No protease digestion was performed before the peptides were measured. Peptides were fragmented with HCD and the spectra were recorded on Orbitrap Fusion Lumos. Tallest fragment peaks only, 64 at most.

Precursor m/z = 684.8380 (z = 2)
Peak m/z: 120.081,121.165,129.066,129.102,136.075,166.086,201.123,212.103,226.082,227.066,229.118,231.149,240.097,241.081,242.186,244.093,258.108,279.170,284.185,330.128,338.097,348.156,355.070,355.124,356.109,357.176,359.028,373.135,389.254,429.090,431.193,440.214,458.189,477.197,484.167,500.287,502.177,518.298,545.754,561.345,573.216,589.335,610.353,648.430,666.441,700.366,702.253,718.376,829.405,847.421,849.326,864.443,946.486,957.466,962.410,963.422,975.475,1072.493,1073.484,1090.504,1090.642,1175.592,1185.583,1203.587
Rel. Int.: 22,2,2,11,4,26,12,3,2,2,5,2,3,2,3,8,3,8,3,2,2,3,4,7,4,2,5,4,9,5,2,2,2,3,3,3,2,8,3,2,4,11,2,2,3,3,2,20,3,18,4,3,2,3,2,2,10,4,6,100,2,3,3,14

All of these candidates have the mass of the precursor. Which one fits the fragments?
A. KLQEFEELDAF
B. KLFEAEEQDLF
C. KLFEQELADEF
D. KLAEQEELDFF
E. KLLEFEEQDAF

(B)

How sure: 99%
Labelled peaks:
* 120.081 = imm(F)
* 166.086 = y1
* 201.123 = int(DL-CO)
* 229.118 = int(DL)
* 240.097 = int(EQ-H2O)
* 242.186 = b2
* 244.093 = int(QD)
* 258.108 = int(EQ)
* 279.170 = y2
* 330.128 = int(EAE)
* 348.156 = int(FEA)
* 355.124 = int(EQD-H2O)
* 357.176 = int(QDL)
* 373.135 = int(EQD)
* 389.254 = b3
* 458.189 = int(AEEQ)
* 477.197 = int(FEAE)
* 500.287 = b4-H2O
* 502.177 = int(EEQD)
* 518.298 = b4
* 545.754 = b9 2+
* 589.335 = b5
* 700.366 = b6-H2O
* 718.376 = b6
* 829.405 = b7-H2O
* 847.421 = b7
* 957.466 = b8-H2O
* 962.410 = y8-H2O
* 975.475 = b8
* 1072.493 = b9-H2O
* 1073.484 = b9-NH3
* 1090.504 = b9
* 1175.592 = a10
* 1185.583 = b10-H2O
* 1203.587 = b10